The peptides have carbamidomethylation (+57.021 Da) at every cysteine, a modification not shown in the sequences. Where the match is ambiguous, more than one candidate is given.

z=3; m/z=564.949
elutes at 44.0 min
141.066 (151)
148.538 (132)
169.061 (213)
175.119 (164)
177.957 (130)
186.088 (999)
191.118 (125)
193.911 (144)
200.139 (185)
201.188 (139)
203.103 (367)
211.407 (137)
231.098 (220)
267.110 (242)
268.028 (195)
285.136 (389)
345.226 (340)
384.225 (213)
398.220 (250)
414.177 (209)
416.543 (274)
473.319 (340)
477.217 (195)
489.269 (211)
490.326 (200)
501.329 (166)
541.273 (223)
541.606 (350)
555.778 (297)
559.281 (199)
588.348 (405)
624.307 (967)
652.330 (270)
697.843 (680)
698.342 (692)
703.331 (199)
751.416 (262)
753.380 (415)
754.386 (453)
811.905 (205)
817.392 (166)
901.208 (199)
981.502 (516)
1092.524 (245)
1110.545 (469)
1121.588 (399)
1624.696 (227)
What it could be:
1. ANIFHETEYDKLGR [99%]
Molecular formula: C75H113N21O24 | Explained intensity: 63% | Bond coverage: 11 of 13 | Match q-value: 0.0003 | Protein match: mRNA-binding protein PUF1 (PBANKA_1233500, A0A509ANL1) | Organism: Plasmodium berghei
Peaks accounted for:
141.066 (151) "?"
148.538 (132) "?"
169.061 (213) "b2-NH3"
175.119 (164) "y1"
177.957 (130) "?"
186.088 (999) "b2"
191.118 (125) "?"
193.911 (144) "?"
200.139 (185) "?"
201.188 (139) "?"
203.103 (367) "?"
211.407 (137) "?"
231.098 (220) "?"
267.110 (242) "internal HE"
268.028 (195) "?"
285.136 (389) "internal FH"
345.226 (340) "y3"
384.225 (213) "?"
398.220 (250) "internal IFH"
414.177 (209) "internal FHE"
416.543 (274) "?"
473.319 (340) "y4"
477.217 (195) "?"
489.269 (211) "?"
490.326 (200) "?"
501.329 (166) "?"
541.273 (223) "y13^3"
541.606 (350) "y13^3 isotope"
555.778 (297) "y9^2"
559.281 (199) "p-NH3^3"
588.348 (405) "y5"
624.307 (967) "y10^2"
652.330 (270) "?"
697.843 (680) "y11^2"
698.342 (692) "y11^2 isotope"
703.331 (199) "?"
751.416 (262) "y6"
753.380 (415) "?"
754.386 (453) "y12^2"
811.905 (205) "?"
817.392 (166) "?"
901.208 (199) "?"
981.502 (516) "y8"
1092.524 (245) "y9-H2O"
1110.545 (469) "y9"
1121.588 (399) "?"
1624.696 (227) "?"
Another precursor seems to contribute: TENVKPSALTYDNLK, 3+, precursor 564.97. Ions: b2 231.098, y4 489.269, y5 652.330, y6 753.380, y10 1121.588

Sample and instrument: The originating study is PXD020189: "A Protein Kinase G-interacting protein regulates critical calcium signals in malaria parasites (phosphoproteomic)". The specimen is from Plasmodium berghei ANKA. Recorded for this sample: strain: ANKA. Proteolysis was carried out with trypsin. Instrument used: Orbitrap Fusion Lumos.